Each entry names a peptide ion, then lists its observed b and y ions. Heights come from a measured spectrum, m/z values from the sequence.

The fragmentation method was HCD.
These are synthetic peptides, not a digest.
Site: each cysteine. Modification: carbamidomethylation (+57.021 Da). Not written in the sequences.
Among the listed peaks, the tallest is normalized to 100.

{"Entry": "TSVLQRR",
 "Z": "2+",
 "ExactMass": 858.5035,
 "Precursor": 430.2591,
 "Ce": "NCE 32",
 "MZ": [175.12, 189.09, 286.68, 288.16, 331.22, 336.22, 379.74, 401.24, 459.28, 572.36, 671.43, 685.40, 758.46],
 "h": [100, 47, 9, 14, 4, 15, 34, 5, 14, 20, 10, 14, 4],
 "assignment": ["y1", "b2", "y4^2+", "b3", "y2", "y5^2+", "y6^2+", "b4", "y3", "y4", "y5", "b6", "y6"]}

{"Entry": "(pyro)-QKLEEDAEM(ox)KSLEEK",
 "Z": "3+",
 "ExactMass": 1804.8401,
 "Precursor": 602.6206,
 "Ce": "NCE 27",
 "MZ": [147.11, 240.13, 276.16, 353.22, 367.21, 405.20, 440.73, 482.26, 505.25, 518.28, 540.77, 598.28, 605.31, 611.30, 644.79, 662.80, 726.33, 727.32, 733.41, 765.85, 783.86, 797.37, 830.37, 880.44, 926.41, 1009.49, 1073.45],
 "h": [23, 70, 49, 40, 4, 5, 34, 19, 5, 4, 51, 36, 39, 14, 4, 55, 29, 83, 13, 22, 100, 8, 8, 8, 14, 5, 6],
 "assignment": ["y1", "b2", "y2", "b3", "y6^2+", "y3", "y7^2+", "b4", "y8^2+", "y4", "y9^2+", "y10^2+", "y5", "b5", "b11^2+", "y11^2+", "b6", "y12^2+", "y6", "b13^2+", "y13^2+", "b7", "b14^2+", "y7", "b8", "y8", "b9"]}

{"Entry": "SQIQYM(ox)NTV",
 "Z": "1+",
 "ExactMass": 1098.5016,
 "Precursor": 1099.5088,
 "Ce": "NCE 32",
 "MZ": [216.10, 219.13, 329.18, 333.18, 457.24, 480.21, 620.30, 643.28, 767.34, 771.33, 982.43],
 "h": [100, 3, 39, 10, 28, 12, 27, 14, 10, 3, 2],
 "assignment": ["b2", "y2", "b3", "y3", "b4", "y4", "b5", "y5", "b6", "y6", "b8"]}

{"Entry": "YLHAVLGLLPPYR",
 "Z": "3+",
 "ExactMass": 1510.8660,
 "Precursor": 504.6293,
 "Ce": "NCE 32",
 "MZ": [175.12, 266.65, 338.18, 414.21, 435.24, 485.25, 532.29, 584.32, 645.37, 697.40, 754.42, 867.51, 980.59],
 "h": [9, 29, 1, 4, 25, 8, 100, 10, 6, 7, 36, 25, 1],
 "assignment": ["y1", "y4^2+", "y2", "b3", "y3", "b4", "y4", "b5", "y5", "b6", "b7", "b8", "b9"]}